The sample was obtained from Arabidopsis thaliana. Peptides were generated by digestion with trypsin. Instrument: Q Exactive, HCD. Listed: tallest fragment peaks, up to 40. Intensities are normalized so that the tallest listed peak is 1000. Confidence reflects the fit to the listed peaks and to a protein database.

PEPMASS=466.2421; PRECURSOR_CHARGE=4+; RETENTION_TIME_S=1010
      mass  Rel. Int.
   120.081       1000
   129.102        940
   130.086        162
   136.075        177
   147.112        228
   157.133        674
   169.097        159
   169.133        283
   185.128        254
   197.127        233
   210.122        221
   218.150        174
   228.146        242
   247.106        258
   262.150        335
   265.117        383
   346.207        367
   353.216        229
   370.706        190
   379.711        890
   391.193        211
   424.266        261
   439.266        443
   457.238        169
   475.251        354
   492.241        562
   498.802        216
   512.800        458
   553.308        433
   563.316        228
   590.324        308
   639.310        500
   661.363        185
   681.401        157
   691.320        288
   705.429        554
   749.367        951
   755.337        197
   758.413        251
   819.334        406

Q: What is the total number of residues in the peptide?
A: Residues: 17.

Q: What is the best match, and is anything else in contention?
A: RAPVEKPVFM(ox)SEEGAAK
Match probability: 0.99
Competing matches: none close

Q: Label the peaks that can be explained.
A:
- 120.081: immonium F
- 129.102: y1-H2O
- 130.086: y1-NH3
- 147.112: y1
- 218.150: y2
- 228.146: b2
- 346.207: y4
- 424.266: b4
- 439.266: b8++
- 457.238: y5-H2O
- 475.251: y5
- 512.800: b9++
- 553.308: b5
- 681.401: b6
- 691.320: y7

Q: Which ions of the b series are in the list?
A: b2, b4, b5, b6, b8 and b9.

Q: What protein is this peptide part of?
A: Protein LPA2 (LPA2, F4KDA6), residues 89 to 105; number of other genes with the same peptide: 1.

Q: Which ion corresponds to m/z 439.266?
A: m/z 439.266 is due to b8++, that is, the first 8 residues (RAPVEKPV), charge 2+.